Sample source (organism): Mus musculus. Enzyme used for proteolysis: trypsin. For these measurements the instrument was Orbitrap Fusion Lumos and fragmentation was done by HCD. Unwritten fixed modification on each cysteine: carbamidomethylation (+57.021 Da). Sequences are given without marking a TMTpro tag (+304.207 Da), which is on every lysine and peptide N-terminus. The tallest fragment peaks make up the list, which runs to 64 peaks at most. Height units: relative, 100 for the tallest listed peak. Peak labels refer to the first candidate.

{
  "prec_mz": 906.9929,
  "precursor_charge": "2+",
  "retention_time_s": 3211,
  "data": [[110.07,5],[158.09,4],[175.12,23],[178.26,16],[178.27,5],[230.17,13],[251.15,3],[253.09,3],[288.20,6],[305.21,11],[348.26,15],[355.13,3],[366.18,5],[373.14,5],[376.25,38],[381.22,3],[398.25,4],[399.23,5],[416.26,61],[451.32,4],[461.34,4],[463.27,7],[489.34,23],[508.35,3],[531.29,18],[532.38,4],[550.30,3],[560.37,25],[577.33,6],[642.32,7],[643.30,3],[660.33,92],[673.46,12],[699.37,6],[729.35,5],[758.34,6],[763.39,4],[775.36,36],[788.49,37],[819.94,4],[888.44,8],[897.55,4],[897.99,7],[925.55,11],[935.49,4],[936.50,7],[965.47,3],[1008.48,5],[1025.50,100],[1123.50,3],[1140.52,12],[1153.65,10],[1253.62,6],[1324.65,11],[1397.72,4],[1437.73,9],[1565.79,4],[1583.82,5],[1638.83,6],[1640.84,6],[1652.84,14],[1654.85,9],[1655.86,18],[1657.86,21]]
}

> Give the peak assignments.
| m/z | ion |
|---|---|
| 175.12 | y1 |
| 288.20 | y2 |
| 416.26 | y3 |
| 531.29 | y4 |
| 660.33 | y5 |
| 775.36 | y6 |
| 888.44 | y7 |
| 1025.50 | y8 |
| 1140.52 | y9 |
| 1253.62 | y10 |
| 1324.65 | y11 |
| 1437.73 | y12 |
| 376.25 | b1 |
| 489.34 | b2 |
| 560.37 | b3 |
| 673.46 | b4 |
| 788.49 | b5 |
| 925.55 | b6 |
| 463.27 | b6 2+ |
| 1153.65 | b8 |
| 577.33 | b8 2+ |
| 1397.72 | b10 |
| 699.37 | b10 2+ |
| 763.39 | b11 2+ |
| 819.94 | b12 2+ |
| 158.09 | y1-NH3 |
| 398.25 | y3-H2O |
| 399.23 | y3-NH3 |
| 642.32 | y5-H2O |
| 643.30 | y5-NH3 |
| 758.34 | y6-NH3 |
| 1008.48 | y8-NH3 |
| 1123.50 | y9-NH3 |
| 348.26 | a1 |
| 461.34 | a2 |
| 532.38 | a3 |
| 897.55 | a6 |
| 897.99 | precursor-H2O 2+ |
| 251.15 | int HL |
| 253.09 | int DH |
| 355.13 | int EDQ-H2O |
| 366.18 | int IDH |
| 373.14 | int EDQ |
| 110.07 | immonium H |
| 305.21 | tag ion |

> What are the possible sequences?
ALAIDHLN(deam)EDQLR
Confidence: confident, 99%
Also possible: none in contention

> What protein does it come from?
Troponin T, cardiac muscle (Tnnt2, P50752), residues 231 to 243.